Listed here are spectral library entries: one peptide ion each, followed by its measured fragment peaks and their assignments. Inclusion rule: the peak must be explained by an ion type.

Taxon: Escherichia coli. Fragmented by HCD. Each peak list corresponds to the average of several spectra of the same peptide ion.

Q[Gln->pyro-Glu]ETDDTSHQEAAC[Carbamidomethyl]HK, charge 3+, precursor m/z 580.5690
129.10   327 y1-H2O;
130.09   153 y1-NH3;
147.11   251 y1;
171.08   226 TS-H2O internal;
189.09   195 TS internal;
213.09   466 a2;
225.10   246 SH internal;
241.08   493 b2;
266.16   234 y2-H2O;
284.17   365 y2;
324.12   165 b3-H2O;
342.13   299 b3;
444.20   254 y3;
490.72   419 y8^2;
515.24   267 y4;
534.24   405 y9^2;
575.76   159 y10-H2O^2;
584.76   614 y10^2;
586.28   396 y5;
633.27   273 y11-H2O^2;
642.28   829 y11^2;
690.78   312 y12-H2O^2;
691.28   371 y12-NH3^2;
699.79   1000 y12^2;
715.32   342 y6;
741.31   168 y13-H2O^2;
750.31   346 y13^2;
826.36   257 y7-NH3;
843.38   271 y7
Est. probability: 0.99

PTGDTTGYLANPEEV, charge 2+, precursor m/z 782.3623
136.08   289 imm. Y;
181.10   100 b2-H2O;
199.11   426 b2;
212.10   189 NP internal;
227.10   1000 PE internal;
229.12   550 y2-H2O;
259.09   99 EE internal;
341.15   107 NPE internal;
356.15   740 PEE internal;
371.15   413 b4;
454.19   145 b5-H2O;
470.19   110 NPEE internal;
472.20   94 b5;
473.22   592 y4;
612.26   109 b7-H2O;
630.27   91 b7;
765.34   167 a8;
775.32   149 b8-H2O;
793.33   231 b8;
878.43   91 a9;
888.41   98 b9-H2O;
906.42   184 b9;
977.45   154 b10;
1091.50   200 b11
Est. probability: 0.99

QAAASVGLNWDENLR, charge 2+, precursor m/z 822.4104
172.11   163 a2;
175.12   224 y1;
182.09   109 b2-H2O;
200.10   327 b2;
226.12   130 SVG-H2O internal;
244.13   172 SVG internal;
253.13   106 b3-H2O;
254.12   197 b3-NH3;
271.14   275 b3;
324.17   133 b4-H2O;
325.15   159 b4-NH3;
342.18   129 b4;
411.20   90 b5-H2O;
429.22   138 b5;
531.29   184 y4;
646.32   125 y5;
813.41   420 precursor-H2O^2;
832.40   166 y6;
946.44   350 y7;
1059.53   198 y8;
1116.55   1000 y9;
1215.62   285 y10;
1302.66   382 y11;
1373.69   244 y12;
1444.73   227 y13
Est. probability: 0.99

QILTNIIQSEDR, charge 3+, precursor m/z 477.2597
101.07   180 a1;
102.06   93 imm. E;
158.09   83 y1-NH3;
175.12   605 y1;
187.14   185 LT-CO internal;
197.13   177 LT-H2O internal;
214.15   145 a2;
215.14   161 LT internal;
242.15   207 b2;
273.12   78 y2-NH3;
290.15   287 y2;
308.64   72 y5-H2O^2;
338.21   76 b3-NH3;
355.23   113 b3;
419.19   81 y3;
438.27   60 b4-H2O;
506.22   502 y4;
552.31   339 b5-H2O;
570.32   240 b5;
616.27   310 y5-H2O;
617.25   381 y5-NH3;
634.28   1000 y5;
665.40   177 b6-H2O;
666.38   263 b6-NH3;
683.41   118 b6;
747.36   246 y6
Est. probability: 0.99

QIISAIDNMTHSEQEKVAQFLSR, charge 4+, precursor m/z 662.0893
214.16   830 a2;
224.14   337 b2-H2O;
242.15   311 b2;
522.31   282 y4;
650.37   359 y5;
657.59   305 precursor-H2O^4;
657.84   401 precursor-NH3^4;
658.09   321 precursor-NH3^4+i;
711.38   318 y12^2;
711.69   289 y18^3;
721.41   1000 y6;
764.39   649 y20^3;
779.91   469 y13^2;
820.47   652 y7;
830.43   461 y14^2;
1010.49   634 y17^2
Est. probability: 0.99